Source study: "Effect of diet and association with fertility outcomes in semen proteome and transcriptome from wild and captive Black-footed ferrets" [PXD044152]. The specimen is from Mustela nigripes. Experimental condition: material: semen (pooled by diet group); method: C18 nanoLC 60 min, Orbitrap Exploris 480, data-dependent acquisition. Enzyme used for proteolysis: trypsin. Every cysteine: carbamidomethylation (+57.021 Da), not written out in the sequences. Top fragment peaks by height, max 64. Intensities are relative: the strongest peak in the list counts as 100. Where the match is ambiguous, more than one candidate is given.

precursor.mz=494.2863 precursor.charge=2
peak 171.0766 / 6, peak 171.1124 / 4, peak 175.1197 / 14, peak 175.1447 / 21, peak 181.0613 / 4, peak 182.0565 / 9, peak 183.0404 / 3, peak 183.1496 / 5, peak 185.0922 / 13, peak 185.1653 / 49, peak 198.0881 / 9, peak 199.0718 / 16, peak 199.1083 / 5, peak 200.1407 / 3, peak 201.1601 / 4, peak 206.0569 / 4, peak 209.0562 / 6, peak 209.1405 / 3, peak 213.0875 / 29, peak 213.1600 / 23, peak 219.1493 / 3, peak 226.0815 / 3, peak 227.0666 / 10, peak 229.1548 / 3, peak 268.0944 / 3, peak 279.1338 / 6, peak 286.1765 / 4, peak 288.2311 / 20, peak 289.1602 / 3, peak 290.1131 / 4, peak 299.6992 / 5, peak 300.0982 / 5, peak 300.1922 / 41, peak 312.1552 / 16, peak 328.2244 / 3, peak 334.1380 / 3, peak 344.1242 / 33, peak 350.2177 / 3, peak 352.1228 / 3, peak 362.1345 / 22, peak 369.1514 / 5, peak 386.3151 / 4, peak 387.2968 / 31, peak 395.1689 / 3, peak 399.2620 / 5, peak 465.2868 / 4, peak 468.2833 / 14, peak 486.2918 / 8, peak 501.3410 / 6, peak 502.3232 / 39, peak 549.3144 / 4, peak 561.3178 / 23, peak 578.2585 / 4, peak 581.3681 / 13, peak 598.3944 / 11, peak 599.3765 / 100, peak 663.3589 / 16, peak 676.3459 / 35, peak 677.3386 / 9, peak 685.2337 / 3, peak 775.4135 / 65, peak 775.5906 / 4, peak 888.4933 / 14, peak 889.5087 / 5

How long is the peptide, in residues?
The peptide is 8 residues long.

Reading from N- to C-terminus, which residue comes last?
Residue: arginine (R).

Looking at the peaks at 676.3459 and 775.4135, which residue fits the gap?
The residue mass of valine (V) is 99.0684, which matches the gap of 99.0676.

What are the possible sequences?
{"VLVDCILR": "near certain, 98%"}

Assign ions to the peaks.
y1 +R at 175.1197 | y4 +CIL at 561.3178 | y5 +D at 676.3459 | y6 +V at 775.4135 | y7 +L at 888.4933 | b2 +VL at 213.1600 | a2 at 185.1653

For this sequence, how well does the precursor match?
The calculated m/z is 494.2864, so the error is -0.2 ppm.

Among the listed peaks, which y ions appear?
y1, y4, y5, y6 and y7.

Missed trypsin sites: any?
The peptide contains none.